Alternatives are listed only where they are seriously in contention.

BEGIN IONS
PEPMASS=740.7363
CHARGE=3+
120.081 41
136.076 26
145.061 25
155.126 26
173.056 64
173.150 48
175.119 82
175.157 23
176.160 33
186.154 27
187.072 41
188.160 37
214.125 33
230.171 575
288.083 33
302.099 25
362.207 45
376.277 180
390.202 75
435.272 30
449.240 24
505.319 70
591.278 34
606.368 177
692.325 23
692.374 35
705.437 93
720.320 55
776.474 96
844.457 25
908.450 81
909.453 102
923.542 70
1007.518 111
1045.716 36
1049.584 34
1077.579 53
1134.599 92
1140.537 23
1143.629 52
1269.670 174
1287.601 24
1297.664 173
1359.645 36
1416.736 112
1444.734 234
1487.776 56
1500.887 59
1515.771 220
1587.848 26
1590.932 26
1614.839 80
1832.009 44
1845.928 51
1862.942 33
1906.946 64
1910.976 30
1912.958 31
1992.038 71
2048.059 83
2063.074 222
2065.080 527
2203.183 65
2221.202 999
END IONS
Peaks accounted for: 376.277: y1 +K[+229.1629] | 505.319: y2 +E | 606.368: y3 +T | 705.437: y4 +V | 776.474: y5 +A | 923.542: y6 +F | 1143.629: y8 +GY | 1500.887: y9 +K[+229.1629] | 390.202: b1 +[+229.1629]-C[+57.0215] | 591.278: b3 +SN | 720.320: b4 +E | 1077.579: b5 +K[+229.1629] | 1134.599: b6 +G | 1297.664: b7 +Y | 1444.734: b8 +F | 1515.771: b9 +A | 1614.839: b10 +V | 362.207: a1 | 449.240: a2 | 692.325: a4 | 1049.584: a5 | 1269.670: a7 | 1416.736: a8 | 1487.776: a9 | 120.081: imm F | 136.076: imm Y | 230.171: tag ion
Potential peptides:
* [+229.1629]-C[+57.0215]SNEK[+229.1629]GYFAVTEK[+229.1629] - almost certain
Molecular formula: C90[13C]12H161N20[15N]3O29S; Calculated monoisotopic mass: 2219.1865 Da; Mass error: +0.3 ppm; Share of listed intensity explained: 47%; Bonds covered: 11 of 12; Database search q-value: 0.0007; Protein: Protein flightless-1 homolog (FLII, Q13045); Position in protein: 1169-1181

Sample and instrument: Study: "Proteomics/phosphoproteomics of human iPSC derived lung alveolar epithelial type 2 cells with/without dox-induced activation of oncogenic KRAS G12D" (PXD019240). In terms of species, the sample is from Homo sapiens. Experimental condition: strain: iPSC line with NKX2-1 GFP and SFTPC tdTomato reporters; material: iPSC-derived alveolar epithelial type 2 cells; genotype: doxycycline-inducible KRAS G12D in AAVS1; extract: whole proteome; tmt mix: doxycycline vs vehicle. Peptides were produced with trypsin as the protease. The data come from Q Exactive HF-X. Fragments with a clear isotope pattern were recalculated as singly charged ions.